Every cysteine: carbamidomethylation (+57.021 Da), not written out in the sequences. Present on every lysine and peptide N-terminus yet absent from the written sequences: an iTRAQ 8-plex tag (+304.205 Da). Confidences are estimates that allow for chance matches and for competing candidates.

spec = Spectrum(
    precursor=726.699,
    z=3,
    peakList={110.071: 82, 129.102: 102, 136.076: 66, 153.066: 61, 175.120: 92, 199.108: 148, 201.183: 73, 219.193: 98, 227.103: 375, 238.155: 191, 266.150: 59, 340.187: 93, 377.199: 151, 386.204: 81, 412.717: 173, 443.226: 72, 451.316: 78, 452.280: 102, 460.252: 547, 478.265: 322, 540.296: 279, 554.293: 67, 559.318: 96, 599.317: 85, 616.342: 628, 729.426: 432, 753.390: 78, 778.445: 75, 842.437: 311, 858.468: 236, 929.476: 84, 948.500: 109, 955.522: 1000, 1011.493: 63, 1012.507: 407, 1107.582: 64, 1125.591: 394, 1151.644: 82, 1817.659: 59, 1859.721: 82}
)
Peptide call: FM[Oxidation]ATAST[Phospho]LPELGVPTSR
Confidence: 80%
Also possible: FM[Oxidation]ATAS[Phospho]TLPELGVPTSR (confidence 10%); FM[Oxidation]AT[Phospho]ASTLPELGVPTSR (confidence 5%)
Observed mass: 2177.075 Da
Assigned peaks for the leading candidate:
955.522,y9
616.342,y6
460.252,y4
729.426,y7
1012.507,b7-H3PO4
1125.591,b8-H3PO4
227.103,int PE
478.265,y9++
842.437,b5
858.468,y8
199.108,int PT
452.280,b1
559.318,y5
340.187,int LPE
175.120,y1
599.317,b2
929.476,b6
1151.644,y11-H3PO4
753.390,b4-H2O
778.445,b5-CH4SO
443.226,y4-NH3

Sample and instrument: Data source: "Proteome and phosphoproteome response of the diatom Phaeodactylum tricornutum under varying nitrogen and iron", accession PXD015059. The material is from Phaeodactylum tricornutum. Sample conditions: material: cells; fraction: fraction 2. The instrument in this experiment was LTQ Orbitrap Velos.